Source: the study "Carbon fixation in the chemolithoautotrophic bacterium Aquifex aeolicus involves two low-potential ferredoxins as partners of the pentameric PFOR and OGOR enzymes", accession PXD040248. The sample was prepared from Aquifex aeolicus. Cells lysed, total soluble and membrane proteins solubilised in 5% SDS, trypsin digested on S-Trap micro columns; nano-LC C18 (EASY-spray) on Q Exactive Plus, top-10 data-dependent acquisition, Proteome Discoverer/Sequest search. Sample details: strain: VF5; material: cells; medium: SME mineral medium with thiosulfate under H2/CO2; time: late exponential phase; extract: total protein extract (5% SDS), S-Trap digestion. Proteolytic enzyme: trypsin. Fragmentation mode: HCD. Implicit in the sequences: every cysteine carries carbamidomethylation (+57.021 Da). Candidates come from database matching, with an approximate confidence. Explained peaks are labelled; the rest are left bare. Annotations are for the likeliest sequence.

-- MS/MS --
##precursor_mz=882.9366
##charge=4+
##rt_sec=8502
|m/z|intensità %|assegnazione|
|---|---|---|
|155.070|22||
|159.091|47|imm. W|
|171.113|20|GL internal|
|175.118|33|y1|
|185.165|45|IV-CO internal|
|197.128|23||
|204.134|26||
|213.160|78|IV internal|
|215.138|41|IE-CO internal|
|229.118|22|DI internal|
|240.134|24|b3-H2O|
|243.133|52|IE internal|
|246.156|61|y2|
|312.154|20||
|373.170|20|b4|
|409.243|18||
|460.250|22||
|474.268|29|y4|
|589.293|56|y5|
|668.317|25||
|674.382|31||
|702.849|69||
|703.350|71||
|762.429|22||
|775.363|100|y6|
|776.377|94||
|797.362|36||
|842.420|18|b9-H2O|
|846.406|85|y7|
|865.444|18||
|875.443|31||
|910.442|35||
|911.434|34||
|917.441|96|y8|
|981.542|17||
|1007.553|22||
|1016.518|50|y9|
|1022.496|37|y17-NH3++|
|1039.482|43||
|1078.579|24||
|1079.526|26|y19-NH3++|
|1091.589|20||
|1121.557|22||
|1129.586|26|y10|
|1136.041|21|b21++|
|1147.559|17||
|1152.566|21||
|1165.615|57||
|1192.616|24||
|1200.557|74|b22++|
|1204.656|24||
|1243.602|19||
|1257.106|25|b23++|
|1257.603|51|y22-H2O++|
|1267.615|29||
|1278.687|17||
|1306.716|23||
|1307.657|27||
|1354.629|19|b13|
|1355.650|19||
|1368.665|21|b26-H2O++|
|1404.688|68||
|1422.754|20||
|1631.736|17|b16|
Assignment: GTVDVSGLMHEDIGGYKPWDIEIVAAWDIDAR
Match confidence: 0.90
Formula: C158H238N40O50S
Monoisotopic mass: 3527.7031 Da
Mass error: +4.0 ppm